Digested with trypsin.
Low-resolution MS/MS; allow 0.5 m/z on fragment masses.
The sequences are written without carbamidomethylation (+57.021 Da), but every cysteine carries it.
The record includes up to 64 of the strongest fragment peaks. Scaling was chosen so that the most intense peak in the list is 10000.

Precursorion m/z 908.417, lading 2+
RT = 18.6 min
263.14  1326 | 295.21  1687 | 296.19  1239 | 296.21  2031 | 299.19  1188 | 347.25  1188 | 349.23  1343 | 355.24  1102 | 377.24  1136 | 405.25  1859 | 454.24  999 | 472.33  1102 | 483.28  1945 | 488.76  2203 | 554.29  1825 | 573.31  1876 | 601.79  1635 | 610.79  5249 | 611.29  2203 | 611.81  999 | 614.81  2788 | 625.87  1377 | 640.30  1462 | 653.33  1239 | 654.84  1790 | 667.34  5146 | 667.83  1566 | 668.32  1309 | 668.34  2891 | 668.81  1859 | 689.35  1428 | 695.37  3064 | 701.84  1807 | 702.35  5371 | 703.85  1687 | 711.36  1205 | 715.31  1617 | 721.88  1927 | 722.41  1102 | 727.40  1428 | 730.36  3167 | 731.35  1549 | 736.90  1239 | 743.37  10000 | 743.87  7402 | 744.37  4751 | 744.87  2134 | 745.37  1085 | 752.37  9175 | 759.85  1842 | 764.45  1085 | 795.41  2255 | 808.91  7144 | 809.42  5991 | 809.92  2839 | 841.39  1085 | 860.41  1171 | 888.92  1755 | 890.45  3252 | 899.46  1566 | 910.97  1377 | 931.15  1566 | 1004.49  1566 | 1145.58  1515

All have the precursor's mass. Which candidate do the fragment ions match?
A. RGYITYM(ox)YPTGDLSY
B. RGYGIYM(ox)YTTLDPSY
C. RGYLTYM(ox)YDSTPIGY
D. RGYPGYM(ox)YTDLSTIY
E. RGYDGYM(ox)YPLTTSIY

RGYPGYM(ox)YTDLSTIY, option D.

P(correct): 95%
Peaks accounted for:
y2 295.21
a3 349.23
b3 377.24
y4 483.28
b10++ 610.79
b11++ 667.34
y6 711.36
b7 841.39
parent-H2O++ 899.46
b8 1004.49